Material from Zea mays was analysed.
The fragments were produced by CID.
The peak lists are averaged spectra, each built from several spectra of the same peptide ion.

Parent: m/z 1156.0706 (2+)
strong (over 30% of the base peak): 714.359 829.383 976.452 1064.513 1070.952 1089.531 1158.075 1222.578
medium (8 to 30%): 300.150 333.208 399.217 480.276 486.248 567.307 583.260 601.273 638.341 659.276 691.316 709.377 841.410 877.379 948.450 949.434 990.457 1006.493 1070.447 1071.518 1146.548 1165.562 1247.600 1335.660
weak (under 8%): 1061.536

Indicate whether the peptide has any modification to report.
No, none.

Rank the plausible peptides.
AVEVSDLDFIGTPEEAASFVSK
Reliability: very high, 99%

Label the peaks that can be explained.
333.208 y3
480.276 y4
567.307 y5
638.341 y6
709.377 y7
1064.513 y10
1165.562 y11
1222.578 y12
1335.660 y13
1006.493 y19(2+)
300.150 b3
399.217 b4
486.248 b5
601.273 b6
714.359 b7
829.383 b8
976.452 b9
1089.531 b10
1146.548 b11
1247.600 b12
583.260 b6-H2O
1071.518 b10-H2O
948.450 a9
1061.536 a10

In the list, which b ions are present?
b3, b4, b5, b6, b7, b8, b9, b10, b11 and b12.

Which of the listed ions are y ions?
y3, y4, y5, y6, y7, y10, y11, y12, y13 and y19.

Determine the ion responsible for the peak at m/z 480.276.
At m/z 480.276 the ion is y4, which denotes the last 4 residues (FVSK), charge 1+.

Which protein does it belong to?
Methylthioribose-1-phosphate isomerase (IDI2, B6TZD1), residues 64 to 85.